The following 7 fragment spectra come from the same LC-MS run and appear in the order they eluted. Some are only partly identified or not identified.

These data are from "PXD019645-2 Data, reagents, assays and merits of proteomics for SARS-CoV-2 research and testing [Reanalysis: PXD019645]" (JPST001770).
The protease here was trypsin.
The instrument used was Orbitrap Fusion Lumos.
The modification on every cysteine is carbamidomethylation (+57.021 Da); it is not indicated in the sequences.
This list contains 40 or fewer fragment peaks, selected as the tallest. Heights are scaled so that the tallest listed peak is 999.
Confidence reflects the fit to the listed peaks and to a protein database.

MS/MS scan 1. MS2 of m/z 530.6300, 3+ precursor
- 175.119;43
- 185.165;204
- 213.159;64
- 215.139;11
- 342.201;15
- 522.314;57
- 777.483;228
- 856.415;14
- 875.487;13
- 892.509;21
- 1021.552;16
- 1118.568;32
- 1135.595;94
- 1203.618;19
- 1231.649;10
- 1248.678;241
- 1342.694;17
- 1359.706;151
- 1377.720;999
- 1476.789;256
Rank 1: LVELNEDVRPHIR [0.99]
Precursor error: -0.2 ppm
Explained intensity: 98%
What each peak is:
- 175.119;43 = y1
- 185.165;204 = a2
- 213.159;64 = b2
- 215.139;11 = n/a
- 342.201;15 = b3
- 522.314;57 = y4
- 777.483;228 = y6
- 856.415;14 = n/a
- 875.487;13 = y7-NH3
- 892.509;21 = y7
- 1021.552;16 = y8
- 1118.568;32 = y9-NH3
- 1135.595;94 = y9
- 1203.618;19 = n/a
- 1231.649;10 = y10-NH3
- 1248.678;241 = y10
- 1342.694;17 = n/a
- 1359.706;151 = y11-H2O
- 1377.720;999 = y11
- 1476.789;256 = y12

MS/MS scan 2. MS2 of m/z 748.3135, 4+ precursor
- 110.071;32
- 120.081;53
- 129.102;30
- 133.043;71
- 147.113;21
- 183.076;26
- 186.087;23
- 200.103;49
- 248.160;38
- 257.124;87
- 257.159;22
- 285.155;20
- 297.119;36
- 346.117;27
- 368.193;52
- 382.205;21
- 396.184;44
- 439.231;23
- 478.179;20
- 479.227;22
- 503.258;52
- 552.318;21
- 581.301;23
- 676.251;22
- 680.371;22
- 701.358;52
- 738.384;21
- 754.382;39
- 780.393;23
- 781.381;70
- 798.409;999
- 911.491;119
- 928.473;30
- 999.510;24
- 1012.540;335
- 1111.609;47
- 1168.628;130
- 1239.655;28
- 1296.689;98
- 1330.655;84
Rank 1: CSGFHSCFTCACGQPAYAHDTVVETK [0.60]
What each peak is:
- 110.071;32 = immonium H
- 120.081;53 = immonium F
- 129.102;30 = y1-H2O
- 133.043;71 = a1
- 147.113;21 = y1
- 183.076;26 = n/a
- 186.087;23 = n/a
- 200.103;49 = n/a
- 248.160;38 = y2
- 257.124;87 = n/a
- 257.159;22 = n/a
- 285.155;20 = n/a
- 297.119;36 = n/a
- 346.117;27 = n/a
- 368.193;52 = n/a
- 382.205;21 = n/a
- 396.184;44 = n/a
- 439.231;23 = n/a
- 478.179;20 = n/a
- 479.227;22 = n/a
- 503.258;52 = n/a
- 552.318;21 = n/a
- 581.301;23 = n/a
- 676.251;22 = b6
- 680.371;22 = n/a
- 701.358;52 = n/a
- 738.384;21 = n/a
- 754.382;39 = n/a
- 780.393;23 = n/a
- 781.381;70 = n/a
- 798.409;999 = n/a
- 911.491;119 = n/a
- 928.473;30 = y8
- 999.510;24 = y9
- 1012.540;335 = n/a
- 1111.609;47 = n/a
- 1168.628;130 = n/a
- 1239.655;28 = n/a
- 1296.689;98 = n/a
- 1330.655;84 = y12

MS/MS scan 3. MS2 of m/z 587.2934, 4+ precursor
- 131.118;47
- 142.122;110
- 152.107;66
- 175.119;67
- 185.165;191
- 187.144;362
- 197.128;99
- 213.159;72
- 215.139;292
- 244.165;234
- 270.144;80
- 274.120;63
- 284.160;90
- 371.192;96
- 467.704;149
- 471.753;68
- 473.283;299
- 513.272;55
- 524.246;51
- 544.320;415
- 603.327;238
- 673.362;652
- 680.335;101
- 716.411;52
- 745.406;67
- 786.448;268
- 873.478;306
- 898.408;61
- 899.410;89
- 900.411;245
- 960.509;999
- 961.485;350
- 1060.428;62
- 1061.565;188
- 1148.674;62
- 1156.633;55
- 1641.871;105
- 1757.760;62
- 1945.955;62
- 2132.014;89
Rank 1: LTGEGSCPHSGDVHIQINSIPK [0.60]
What each peak is:
- 131.118;47 = n/a
- 142.122;110 = n/a
- 152.107;66 = n/a
- 175.119;67 = n/a
- 185.165;191 = n/a
- 187.144;362 = a2
- 197.128;99 = b2-H2O
- 213.159;72 = n/a
- 215.139;292 = b2
- 244.165;234 = y2
- 270.144;80 = n/a
- 274.120;63 = n/a
- 284.160;90 = n/a
- 371.192;96 = n/a
- 467.704;149 = n/a
- 471.753;68 = n/a
- 473.283;299 = n/a
- 513.272;55 = n/a
- 524.246;51 = n/a
- 544.320;415 = n/a
- 603.327;238 = n/a
- 673.362;652 = n/a
- 680.335;101 = n/a
- 716.411;52 = n/a
- 745.406;67 = n/a
- 786.448;268 = n/a
- 873.478;306 = n/a
- 898.408;61 = n/a
- 899.410;89 = n/a
- 900.411;245 = n/a
- 960.509;999 = n/a
- 961.485;350 = n/a
- 1060.428;62 = n/a
- 1061.565;188 = n/a
- 1148.674;62 = y10
- 1156.633;55 = n/a
- 1641.871;105 = y15
- 1757.760;62 = n/a
- 1945.955;62 = y18
- 2132.014;89 = y20

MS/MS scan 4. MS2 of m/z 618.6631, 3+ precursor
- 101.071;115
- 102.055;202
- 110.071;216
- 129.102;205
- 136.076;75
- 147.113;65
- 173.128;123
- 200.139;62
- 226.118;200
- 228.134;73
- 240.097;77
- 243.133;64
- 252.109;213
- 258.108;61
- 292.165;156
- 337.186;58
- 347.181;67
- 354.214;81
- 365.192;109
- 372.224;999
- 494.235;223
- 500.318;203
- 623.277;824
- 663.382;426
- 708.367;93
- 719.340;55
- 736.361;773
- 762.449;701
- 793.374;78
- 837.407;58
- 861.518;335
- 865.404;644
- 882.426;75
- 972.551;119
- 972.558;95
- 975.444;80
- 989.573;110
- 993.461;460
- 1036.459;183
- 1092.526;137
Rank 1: HNLEELEQVVYKPQK [0.99]
Precursor error: -0.5 ppm
Explained intensity: 93%
What each peak is:
- 101.071;115 = immonium Q
- 102.055;202 = immonium E
- 110.071;216 = immonium H
- 129.102;205 = y1-H2O
- 136.076;75 = immonium Y
- 147.113;65 = y1
- 173.128;123 = n/a
- 200.139;62 = internal NL-CO
- 226.118;200 = internal PQ
- 228.134;73 = internal NL
- 240.097;77 = internal EQ-H2O
- 243.133;64 = internal LE
- 252.109;213 = b2
- 258.108;61 = internal EQ
- 292.165;156 = internal YK
- 337.186;58 = n/a
- 347.181;67 = b3-H2O
- 354.214;81 = y3-H2O
- 365.192;109 = b3
- 372.224;999 = y3
- 494.235;223 = b4
- 500.318;203 = y4
- 623.277;824 = b5
- 663.382;426 = y5
- 708.367;93 = a6
- 719.340;55 = b6-NH3
- 736.361;773 = b6
- 762.449;701 = y6
- 793.374;78 = n/a
- 837.407;58 = a7
- 861.518;335 = y7
- 865.404;644 = b7
- 882.426;75 = n/a
- 972.551;119 = y8-NH3
- 972.558;95 = n/a
- 975.444;80 = b8-H2O
- 989.573;110 = y8
- 993.461;460 = b8
- 1036.459;183 = n/a
- 1092.526;137 = b9

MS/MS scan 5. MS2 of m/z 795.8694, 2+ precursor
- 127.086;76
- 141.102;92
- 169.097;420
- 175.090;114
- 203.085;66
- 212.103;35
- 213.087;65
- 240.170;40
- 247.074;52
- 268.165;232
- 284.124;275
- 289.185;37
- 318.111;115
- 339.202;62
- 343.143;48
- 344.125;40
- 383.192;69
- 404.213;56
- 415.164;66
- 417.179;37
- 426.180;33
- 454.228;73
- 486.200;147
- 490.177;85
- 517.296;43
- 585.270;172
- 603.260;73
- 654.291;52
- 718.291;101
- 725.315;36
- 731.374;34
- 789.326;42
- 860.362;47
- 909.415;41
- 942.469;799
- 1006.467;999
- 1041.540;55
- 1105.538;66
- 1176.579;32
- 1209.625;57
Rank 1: AMDPAVPNMM[Oxidation]IDAAK [0.55] or AMDPAVPNM[Oxidation]MIDAAK [0.45]
What each peak is, assuming the first:
- 127.086;76 = n/a
- 141.102;92 = n/a
- 169.097;420 = n/a
- 175.090;114 = a2
- 203.085;66 = b2
- 212.103;35 = n/a
- 213.087;65 = n/a
- 240.170;40 = n/a
- 247.074;52 = n/a
- 268.165;232 = internal PAV
- 284.124;275 = internal DPA
- 289.185;37 = y3
- 318.111;115 = b3
- 339.202;62 = n/a
- 343.143;48 = internal PNM
- 344.125;40 = internal MDP
- 383.192;69 = internal DPAV
- 404.213;56 = y4
- 415.164;66 = b4
- 417.179;37 = n/a
- 426.180;33 = n/a
- 454.228;73 = n/a
- 486.200;147 = b5
- 490.177;85 = internal PNMM[Oxidation]
- 517.296;43 = y5
- 585.270;172 = b6
- 603.260;73 = internal PNMM[Oxidation]I
- 654.291;52 = n/a
- 718.291;101 = internal PNMM[Oxidation]ID
- 725.315;36 = n/a
- 731.374;34 = y7-CH4SO
- 789.326;42 = n/a
- 860.362;47 = n/a
- 909.415;41 = y8
- 942.469;799 = y9-CH4SO
- 1006.467;999 = y9
- 1041.540;55 = y10-CH4SO
- 1105.538;66 = y10
- 1176.579;32 = y11
- 1209.625;57 = y12-CH4SO

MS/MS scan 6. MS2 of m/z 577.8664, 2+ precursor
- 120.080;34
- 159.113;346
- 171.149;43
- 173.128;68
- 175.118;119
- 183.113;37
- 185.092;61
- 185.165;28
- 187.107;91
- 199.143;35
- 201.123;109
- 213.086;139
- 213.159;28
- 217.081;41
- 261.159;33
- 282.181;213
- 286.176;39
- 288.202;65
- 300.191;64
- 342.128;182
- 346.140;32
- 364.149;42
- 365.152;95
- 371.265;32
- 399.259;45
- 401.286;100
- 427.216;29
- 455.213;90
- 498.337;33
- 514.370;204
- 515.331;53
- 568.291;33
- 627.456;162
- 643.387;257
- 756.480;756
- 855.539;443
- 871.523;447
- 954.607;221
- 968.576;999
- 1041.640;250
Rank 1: ISVVIQNILR [0.99]
Precursor error: -0.0 ppm
Explained intensity: 44%
What each peak is:
- 120.080;34 = n/a
- 159.113;346 = internal SV-CO
- 171.149;43 = internal VV-CO
- 173.128;68 = a2
- 175.118;119 = y1
- 183.113;37 = b2-H2O
- 185.092;61 = n/a
- 185.165;28 = internal VI-CO
- 187.107;91 = internal SV
- 199.143;35 = internal VV
- 201.123;109 = b2
- 213.086;139 = n/a
- 213.159;28 = internal VI
- 217.081;41 = n/a
- 261.159;33 = n/a
- 282.181;213 = b3-H2O
- 286.176;39 = internal SVV
- 288.202;65 = y2
- 300.191;64 = b3
- 342.128;182 = n/a
- 346.140;32 = n/a
- 364.149;42 = n/a
- 365.152;95 = n/a
- 371.265;32 = a4
- 399.259;45 = b4
- 401.286;100 = y3
- 427.216;29 = n/a
- 455.213;90 = n/a
- 498.337;33 = n/a
- 514.370;204 = n/a
- 515.331;53 = y4
- 568.291;33 = n/a
- 627.456;162 = n/a
- 643.387;257 = y5
- 756.480;756 = n/a
- 855.539;443 = y7
- 871.523;447 = n/a
- 954.607;221 = y8
- 968.576;999 = n/a
- 1041.640;250 = y9

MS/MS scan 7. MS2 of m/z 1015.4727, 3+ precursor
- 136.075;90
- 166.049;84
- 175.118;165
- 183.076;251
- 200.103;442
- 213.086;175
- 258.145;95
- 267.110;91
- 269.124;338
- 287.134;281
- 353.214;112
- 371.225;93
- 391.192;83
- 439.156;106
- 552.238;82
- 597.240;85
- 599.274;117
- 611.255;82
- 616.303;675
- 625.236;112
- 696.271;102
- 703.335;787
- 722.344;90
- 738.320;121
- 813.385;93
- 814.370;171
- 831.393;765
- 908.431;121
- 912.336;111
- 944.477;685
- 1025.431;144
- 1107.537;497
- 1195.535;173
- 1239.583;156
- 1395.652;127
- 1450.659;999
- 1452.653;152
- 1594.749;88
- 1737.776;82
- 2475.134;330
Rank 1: AQSLGLLGDEHWATDPDMYLQSPQSER [0.90]
Precursor error: -0.6 ppm
Explained intensity: 77%
What each peak is:
- 136.075;90 = immonium Y
- 166.049;84 = n/a
- 175.118;165 = y1
- 183.076;251 = b2-NH3
- 200.103;442 = b2
- 213.086;175 = internal DP
- 258.145;95 = internal SLG
- 267.110;91 = internal EH
- 269.124;338 = b3-H2O
- 287.134;281 = b3
- 353.214;112 = n/a
- 371.225;93 = internal SLGL
- 391.192;83 = y3
- 439.156;106 = internal GDEH
- 552.238;82 = n/a
- 597.240;85 = n/a
- 599.274;117 = y5-NH3
- 611.255;82 = n/a
- 616.303;675 = y5
- 625.236;112 = n/a
- 696.271;102 = n/a
- 703.335;787 = y6
- 722.344;90 = n/a
- 738.320;121 = n/a
- 813.385;93 = y7-H2O
- 814.370;171 = y7-NH3
- 831.393;765 = y7
- 908.431;121 = n/a
- 912.336;111 = n/a
- 944.477;685 = y8
- 1025.431;144 = n/a
- 1107.537;497 = y9
- 1195.535;173 = n/a
- 1239.583;156 = n/a
- 1395.652;127 = n/a
- 1450.659;999 = y12
- 1452.653;152 = n/a
- 1594.749;88 = b15
- 1737.776;82 = y15
- 2475.134;330 = n/a